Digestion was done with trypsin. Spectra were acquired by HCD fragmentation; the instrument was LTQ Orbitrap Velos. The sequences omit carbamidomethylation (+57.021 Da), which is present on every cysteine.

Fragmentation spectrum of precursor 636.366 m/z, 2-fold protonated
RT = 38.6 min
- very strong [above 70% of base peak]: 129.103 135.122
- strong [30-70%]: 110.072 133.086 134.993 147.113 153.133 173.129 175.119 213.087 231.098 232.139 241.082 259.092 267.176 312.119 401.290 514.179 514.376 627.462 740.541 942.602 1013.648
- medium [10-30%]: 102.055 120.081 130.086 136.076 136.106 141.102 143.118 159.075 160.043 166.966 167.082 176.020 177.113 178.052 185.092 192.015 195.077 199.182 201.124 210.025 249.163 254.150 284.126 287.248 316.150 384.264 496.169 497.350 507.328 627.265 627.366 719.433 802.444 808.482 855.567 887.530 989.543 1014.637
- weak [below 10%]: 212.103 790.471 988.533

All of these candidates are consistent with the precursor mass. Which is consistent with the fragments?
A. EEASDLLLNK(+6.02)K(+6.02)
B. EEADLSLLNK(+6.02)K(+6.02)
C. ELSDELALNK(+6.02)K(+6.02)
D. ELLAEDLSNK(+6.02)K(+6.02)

EEASDLLLNK(+6.02)K(+6.02) (A).

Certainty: 0.99
Fragment ions: a1 (102.055), y1-H2O (135.122), y1-NH3 (136.106), y1 (153.133), internal AS (159.075), a2 (231.098), b2-H2O (241.082), internal NK(+6.02) (249.163), b2 (259.092), y2 (287.248), b3-H2O (312.119), internal SDL (316.150), y3-NH3 (384.264), y3 (401.290), y4-NH3 (497.350), y9++ (507.328), b5-H2O (514.179), y4 (514.376), b6-H2O (627.265), p-H2O++ (627.366), y5 (627.462), y6 (740.541), y7 (855.567), y8 (942.602), y9 (1013.648)